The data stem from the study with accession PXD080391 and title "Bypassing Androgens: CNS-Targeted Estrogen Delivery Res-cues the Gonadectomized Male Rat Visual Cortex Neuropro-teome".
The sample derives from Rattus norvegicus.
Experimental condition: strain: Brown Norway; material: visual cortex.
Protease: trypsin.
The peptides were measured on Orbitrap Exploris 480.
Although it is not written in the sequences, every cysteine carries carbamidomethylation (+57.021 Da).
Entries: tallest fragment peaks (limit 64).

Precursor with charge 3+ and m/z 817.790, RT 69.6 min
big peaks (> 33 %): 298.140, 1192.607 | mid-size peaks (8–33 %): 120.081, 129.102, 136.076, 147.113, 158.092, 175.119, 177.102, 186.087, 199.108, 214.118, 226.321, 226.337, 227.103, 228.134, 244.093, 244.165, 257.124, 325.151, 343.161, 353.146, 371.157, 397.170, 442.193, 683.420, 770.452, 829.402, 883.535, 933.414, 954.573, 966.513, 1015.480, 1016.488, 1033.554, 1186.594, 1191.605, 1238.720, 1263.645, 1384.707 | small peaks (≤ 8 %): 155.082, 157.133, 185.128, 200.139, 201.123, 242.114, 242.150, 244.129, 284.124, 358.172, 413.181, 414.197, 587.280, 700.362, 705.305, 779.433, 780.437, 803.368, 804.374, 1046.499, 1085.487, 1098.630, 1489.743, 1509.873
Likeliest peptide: NAATVDELKASIGNIALSPSPVRK
Reliability: 90%
Bond coverage: 11 of 23
Protein's organism: Rattus norvegicus
Precursor neutral mass: 2450.348 Da
Residues the ladder does not order: N1-A2, V5-K9, A10-I12, G13-N14, P19-R23
Explained peaks:
129.102,y1-H2O
147.113,y1
158.092,a2
186.087,b2
244.129,AAT internal
257.124,b3
358.172,b4
683.420,y6
770.452,y7
883.535,y8
954.573,y9
1238.720,y12
1384.707,b14
1509.873,y15